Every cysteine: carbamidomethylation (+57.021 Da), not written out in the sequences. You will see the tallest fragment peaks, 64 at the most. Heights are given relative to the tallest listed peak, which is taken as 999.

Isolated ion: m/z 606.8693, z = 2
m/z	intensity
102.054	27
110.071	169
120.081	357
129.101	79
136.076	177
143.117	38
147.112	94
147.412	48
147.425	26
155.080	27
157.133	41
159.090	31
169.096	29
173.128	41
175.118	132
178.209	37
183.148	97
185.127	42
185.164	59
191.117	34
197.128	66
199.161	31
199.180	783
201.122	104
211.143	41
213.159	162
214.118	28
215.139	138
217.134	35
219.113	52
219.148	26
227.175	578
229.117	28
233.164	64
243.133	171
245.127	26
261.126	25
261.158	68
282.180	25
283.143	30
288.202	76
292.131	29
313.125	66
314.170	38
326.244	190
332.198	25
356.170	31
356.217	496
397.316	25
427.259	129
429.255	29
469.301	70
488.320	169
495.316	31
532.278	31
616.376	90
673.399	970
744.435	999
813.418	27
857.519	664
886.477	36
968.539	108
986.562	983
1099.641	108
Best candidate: LLELAGQSLLR [secure]
Mods: none; Calculated monoisotopic mass: 1211.7238 Da; Bond coverage: 9 of 10; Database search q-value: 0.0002; Neutral mass: 1211.724 Da; Residues whose order the peaks leave open: S8-L9
Peak assignments:
102.05: Imm-E
157.13: LA-CO internal
173.13: SL-CO internal
175.12: y1
185.13: LA internal
199.18: a2
201.12: SL internal
215.14: LE-CO internal
227.18: b2
243.13: LE internal
288.20: y2
314.17: ELA internal
356.22: b3
427.26: LELA internal
469.30: b4
488.32: y4
616.38: y5
673.40: y6
744.44: y7
857.52: y8
986.56: y9
1099.64: y10

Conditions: Sample details: run type: standard; material: synthetic tryptic peptide pool. Mass spectrometer: Orbitrap Fusion ETD. Fragmentation method: HCD. These are synthetic peptides, not a digest.